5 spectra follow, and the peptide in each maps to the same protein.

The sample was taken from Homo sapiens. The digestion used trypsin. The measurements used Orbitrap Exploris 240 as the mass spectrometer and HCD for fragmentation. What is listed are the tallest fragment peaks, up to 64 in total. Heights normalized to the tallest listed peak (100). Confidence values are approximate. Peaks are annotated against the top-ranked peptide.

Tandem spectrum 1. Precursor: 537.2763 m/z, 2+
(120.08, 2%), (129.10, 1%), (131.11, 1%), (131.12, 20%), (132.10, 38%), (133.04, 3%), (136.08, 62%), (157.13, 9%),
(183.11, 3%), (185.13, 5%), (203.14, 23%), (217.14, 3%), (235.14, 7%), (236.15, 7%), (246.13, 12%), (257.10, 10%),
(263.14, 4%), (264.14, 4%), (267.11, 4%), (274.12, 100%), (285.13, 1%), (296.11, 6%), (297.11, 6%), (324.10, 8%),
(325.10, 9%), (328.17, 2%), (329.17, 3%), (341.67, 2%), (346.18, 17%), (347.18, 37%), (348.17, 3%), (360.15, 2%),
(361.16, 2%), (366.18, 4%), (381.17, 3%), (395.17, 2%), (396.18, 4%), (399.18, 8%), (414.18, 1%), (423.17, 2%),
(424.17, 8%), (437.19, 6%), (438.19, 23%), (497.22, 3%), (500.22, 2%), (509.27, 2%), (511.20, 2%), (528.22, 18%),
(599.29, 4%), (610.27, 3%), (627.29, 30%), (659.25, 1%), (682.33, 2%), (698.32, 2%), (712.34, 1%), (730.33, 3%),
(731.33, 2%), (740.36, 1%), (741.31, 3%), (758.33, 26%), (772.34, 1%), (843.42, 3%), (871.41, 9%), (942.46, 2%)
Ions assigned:
132.10 y1
203.14 y2
399.18 b3
528.22 b4
627.29 b5
758.33 b6
871.41 b7
185.13 y2-18
381.17 b3-18
511.20 b4-17
610.27 b5-17
741.31 b6-17
500.22 a4
730.33 a6
843.42 a7
348.17 internal-HEV-18
366.18 internal-HEV
414.18 internal-FHE
497.22 internal-HEVM
120.08 imm. F
Peptide call: NFHEVMLAL (99%)

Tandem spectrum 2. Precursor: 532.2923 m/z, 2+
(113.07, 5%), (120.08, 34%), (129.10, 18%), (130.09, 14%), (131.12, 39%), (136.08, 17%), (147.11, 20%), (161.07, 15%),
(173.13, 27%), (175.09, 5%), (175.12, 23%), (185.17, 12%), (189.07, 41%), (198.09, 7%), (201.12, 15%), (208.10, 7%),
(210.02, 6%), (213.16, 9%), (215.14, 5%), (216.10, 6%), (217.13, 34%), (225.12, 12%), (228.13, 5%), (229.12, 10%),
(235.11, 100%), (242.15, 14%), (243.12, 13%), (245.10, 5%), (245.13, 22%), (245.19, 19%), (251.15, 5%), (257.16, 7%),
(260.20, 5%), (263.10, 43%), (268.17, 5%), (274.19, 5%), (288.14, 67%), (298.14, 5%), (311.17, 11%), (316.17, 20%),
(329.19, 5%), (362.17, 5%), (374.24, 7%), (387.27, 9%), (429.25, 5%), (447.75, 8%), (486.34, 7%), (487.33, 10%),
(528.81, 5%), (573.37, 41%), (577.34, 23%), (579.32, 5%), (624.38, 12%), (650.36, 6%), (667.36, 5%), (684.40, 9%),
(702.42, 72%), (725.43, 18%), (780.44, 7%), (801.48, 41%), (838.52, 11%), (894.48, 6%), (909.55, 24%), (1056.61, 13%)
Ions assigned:
175.12 y1
274.19 y2
387.27 y3
486.34 y4
573.37 y5
702.42 y6
801.48 y7
263.10 b2
362.17 b3
257.16 y2-17
684.40 y6-18
235.11 a2
120.08 imm. F
Peptide call: DFVESVLVR (99%)

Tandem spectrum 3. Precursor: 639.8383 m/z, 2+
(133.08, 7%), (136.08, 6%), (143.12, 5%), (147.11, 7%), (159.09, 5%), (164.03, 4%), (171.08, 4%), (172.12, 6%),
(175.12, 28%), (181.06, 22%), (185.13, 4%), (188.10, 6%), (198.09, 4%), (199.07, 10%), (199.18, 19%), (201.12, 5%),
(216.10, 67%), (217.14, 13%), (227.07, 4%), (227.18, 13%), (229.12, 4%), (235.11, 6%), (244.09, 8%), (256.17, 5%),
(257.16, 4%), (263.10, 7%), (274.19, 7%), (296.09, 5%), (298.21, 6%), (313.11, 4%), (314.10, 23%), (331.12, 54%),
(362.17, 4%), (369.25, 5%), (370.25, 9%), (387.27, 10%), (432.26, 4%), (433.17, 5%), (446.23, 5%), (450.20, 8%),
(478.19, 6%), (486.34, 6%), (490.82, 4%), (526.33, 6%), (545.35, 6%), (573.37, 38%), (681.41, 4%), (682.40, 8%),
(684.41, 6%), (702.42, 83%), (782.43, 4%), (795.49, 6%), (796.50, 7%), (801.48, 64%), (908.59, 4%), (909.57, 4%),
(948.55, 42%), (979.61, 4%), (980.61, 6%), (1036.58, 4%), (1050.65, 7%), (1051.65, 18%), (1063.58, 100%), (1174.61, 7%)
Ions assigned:
175.12 y1
274.19 y2
387.27 y3
486.34 y4
573.37 y5
702.42 y6
801.48 y7
948.55 y8
1063.58 y9
216.10 b2
331.12 b3
478.19 b4
257.16 y2-17
370.25 y3-17
684.41 y6-18
1174.61 y10-17
198.09 b2-18
199.07 b2-17
313.11 b3-18
314.10 b3-17
188.10 a2
450.20 a4
201.12 internal-VE-28
229.12 internal-VE
235.11 internal-DF-28
244.09 internal-QD
263.10 internal-DF
362.17 internal-DFV
Peptide call: SQDFVESVLVR (99%)

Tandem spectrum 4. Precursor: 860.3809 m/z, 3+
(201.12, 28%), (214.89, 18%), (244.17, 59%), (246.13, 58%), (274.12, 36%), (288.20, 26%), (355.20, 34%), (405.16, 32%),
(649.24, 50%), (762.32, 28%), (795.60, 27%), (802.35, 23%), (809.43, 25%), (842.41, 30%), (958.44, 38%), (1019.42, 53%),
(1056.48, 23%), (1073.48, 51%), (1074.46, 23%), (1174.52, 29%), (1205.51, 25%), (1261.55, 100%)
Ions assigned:
244.17 y2
802.35 y7
958.44 y9
1073.48 y10
1174.52 y11
1261.55 y12
274.12 b2
405.16 b3
649.24 b5
762.32 b6
1019.42 b8
1205.51 b9
355.20 y3-18
246.13 a2
201.12 internal-LS
Peptide call: C(cam)LMEDIEQWLSTDVGNDAEEPK (98%)

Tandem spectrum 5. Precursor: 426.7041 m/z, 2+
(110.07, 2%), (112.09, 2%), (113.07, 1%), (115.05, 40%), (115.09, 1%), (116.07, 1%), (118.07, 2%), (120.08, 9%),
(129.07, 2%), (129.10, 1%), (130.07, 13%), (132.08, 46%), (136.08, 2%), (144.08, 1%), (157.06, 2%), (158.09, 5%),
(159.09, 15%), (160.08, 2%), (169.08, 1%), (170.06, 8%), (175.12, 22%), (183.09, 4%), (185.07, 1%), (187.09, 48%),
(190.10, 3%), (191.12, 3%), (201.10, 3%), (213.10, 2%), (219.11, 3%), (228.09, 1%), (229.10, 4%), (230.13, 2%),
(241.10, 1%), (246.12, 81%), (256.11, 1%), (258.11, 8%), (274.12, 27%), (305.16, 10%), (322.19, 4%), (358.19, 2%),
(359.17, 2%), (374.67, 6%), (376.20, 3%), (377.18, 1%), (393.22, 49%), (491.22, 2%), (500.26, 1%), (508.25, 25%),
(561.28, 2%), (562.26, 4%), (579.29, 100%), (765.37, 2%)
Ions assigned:
175.12 y1
322.19 y2
393.22 y3
508.25 y4
579.29 y5
765.37 y6
274.12 b2
158.09 y1-17
305.16 y2-17
376.20 y3-17
491.22 y4-17
561.28 y5-18
562.26 y5-17
374.67 y6-17^2
256.11 b2-18
246.12 a2
191.12 internal-AF-28
219.11 internal-AF
258.11 internal-ADA
112.09 imm. R-17
120.08 imm. F
159.09 imm. W
Peptide call: SWADAFR (99%)

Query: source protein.
Target of Myb1 membrane trafficking protein (TOM1, O60784).

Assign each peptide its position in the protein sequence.
NFHEVMLAL (63-71), SQDFVESVLVR (91-101), DFVESVLVR (93-101), SWADAFR (123-129), CLMEDIEQWLSTDVGNDAEEPK (415-436).

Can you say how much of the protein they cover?
10% coverage, from 49 of 492 residues.